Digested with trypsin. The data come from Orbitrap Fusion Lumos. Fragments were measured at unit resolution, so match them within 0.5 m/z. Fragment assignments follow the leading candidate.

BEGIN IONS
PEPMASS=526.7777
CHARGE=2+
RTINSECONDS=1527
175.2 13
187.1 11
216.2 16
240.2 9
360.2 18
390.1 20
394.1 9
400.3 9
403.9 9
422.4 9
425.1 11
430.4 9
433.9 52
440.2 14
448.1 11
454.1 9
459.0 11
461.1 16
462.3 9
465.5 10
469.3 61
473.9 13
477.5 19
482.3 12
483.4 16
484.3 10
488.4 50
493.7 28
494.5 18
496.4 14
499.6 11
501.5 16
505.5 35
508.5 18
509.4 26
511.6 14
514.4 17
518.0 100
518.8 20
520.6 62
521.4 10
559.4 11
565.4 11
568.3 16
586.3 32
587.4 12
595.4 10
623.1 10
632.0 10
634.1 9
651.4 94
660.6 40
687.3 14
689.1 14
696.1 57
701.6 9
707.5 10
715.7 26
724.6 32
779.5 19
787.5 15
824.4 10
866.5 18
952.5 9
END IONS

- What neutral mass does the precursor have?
  Computed: 1051.541 Da. Method: (m/z − 1.00728) × 2.

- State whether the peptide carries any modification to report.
  Negative.

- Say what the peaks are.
  175.2: y1+ +R
360.2: y3+ +AN
488.4: y4+ +K
651.4: y5+ +Y
779.5: y6+ +K
866.5: y7+ +S
433.9: y7++
469.3: y8++ +A
187.1: b2+ +DA
565.4: b5+ +SKY
518.0: p-H2O++

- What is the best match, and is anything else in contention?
  DASKYKANR
Match confidence: high

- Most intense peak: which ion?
  Assignment for m/z 518.0: p-H2O++, i.e. the whole peptide after loss of water.

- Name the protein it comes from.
  Protein-serine/threonine kinase (PDK3, A0A6J0TCT8), residues 398 to 406.

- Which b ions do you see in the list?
  b2 and b5.

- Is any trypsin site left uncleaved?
  2 found, after K4 and K6.